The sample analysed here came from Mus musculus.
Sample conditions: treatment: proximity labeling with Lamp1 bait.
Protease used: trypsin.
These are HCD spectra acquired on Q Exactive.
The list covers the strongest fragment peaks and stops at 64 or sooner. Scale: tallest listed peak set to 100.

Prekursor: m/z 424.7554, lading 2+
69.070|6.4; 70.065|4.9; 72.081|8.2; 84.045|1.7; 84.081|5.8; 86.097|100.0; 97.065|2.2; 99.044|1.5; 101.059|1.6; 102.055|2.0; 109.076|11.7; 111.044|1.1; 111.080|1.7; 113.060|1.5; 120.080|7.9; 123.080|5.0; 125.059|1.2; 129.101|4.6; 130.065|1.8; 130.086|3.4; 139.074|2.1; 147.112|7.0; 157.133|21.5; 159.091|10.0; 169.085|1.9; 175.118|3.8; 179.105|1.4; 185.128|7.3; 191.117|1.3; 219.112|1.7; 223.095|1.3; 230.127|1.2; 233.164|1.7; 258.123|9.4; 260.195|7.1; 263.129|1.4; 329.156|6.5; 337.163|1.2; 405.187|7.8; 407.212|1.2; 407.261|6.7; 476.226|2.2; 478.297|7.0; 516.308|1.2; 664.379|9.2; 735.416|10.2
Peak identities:
L/I immonium 86.097
a2 157.133
y6 735.416
W immonium 159.091
int(AW) 258.123
y5 664.379
F immonium 120.080
int(WAF) 405.187
b2 185.128
y2 260.195
y4 478.297
y1 147.112
y3 407.261
int(AWA) 329.156
K-NH3 immonium 84.081
y1-H2O 129.101
y1-NH3 130.086
int(AWAF) 476.226
int(AF) 219.112
int(AF-CO) 191.117
int(AW-CO) 230.127
Candidates, best first: {"IAWAFLK": 0.99}
Formula: C44H65N9O8
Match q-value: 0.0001
Organism: Mus musculus
Measured neutral mass: 847.496 Da
Residues the ladder does not order: none